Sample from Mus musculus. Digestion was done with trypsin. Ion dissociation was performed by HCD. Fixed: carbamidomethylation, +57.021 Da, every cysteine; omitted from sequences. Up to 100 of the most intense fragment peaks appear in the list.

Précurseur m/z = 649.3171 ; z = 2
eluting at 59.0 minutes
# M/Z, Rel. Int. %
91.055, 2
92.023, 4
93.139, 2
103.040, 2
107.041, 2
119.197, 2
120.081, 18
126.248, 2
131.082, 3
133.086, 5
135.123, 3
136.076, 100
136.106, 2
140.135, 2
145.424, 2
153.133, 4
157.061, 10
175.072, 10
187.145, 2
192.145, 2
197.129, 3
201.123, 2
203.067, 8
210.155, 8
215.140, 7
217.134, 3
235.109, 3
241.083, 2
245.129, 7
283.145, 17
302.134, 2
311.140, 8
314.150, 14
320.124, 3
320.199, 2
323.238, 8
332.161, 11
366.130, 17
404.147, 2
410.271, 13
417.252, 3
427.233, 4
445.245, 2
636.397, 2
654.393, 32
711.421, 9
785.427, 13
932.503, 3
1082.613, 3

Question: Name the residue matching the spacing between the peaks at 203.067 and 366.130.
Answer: The observed gap, 163.063, agrees with the residue mass of tyrosine (Y), 163.063.

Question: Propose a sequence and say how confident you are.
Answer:
- SDYFMPFSIGK[+6.0201] | confident

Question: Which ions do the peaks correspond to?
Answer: 136.076 [imm. Y], 654.393 [y6], 120.081 [imm. F], 283.145 [internal YF-CO], 366.130 [b3], 314.150 [internal PFS-H2O], 785.427 [y7], 410.271 [y4], 332.161 [internal PFS], 175.072 [a2], 323.238 [y3], 203.067 [b2], 210.155 [y2], 311.140 [internal YF], 245.129 [internal PF], 153.133 [y1], 217.134 [internal PF-CO], 235.109 [internal FS], 135.123 [y1-H2O], 932.503 [y8], 445.245 [internal PFSI], 201.123 [internal SI], 192.145 [y2-H2O], 136.106 [y1-NH3]

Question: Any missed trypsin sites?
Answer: No missed sites.

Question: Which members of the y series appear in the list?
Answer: y1, y2, y3, y4, y6, y7 and y8.

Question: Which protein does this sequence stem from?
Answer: Cytochrome P450 2C55 (Cyp2c55, Q9D816), residues 422 to 432.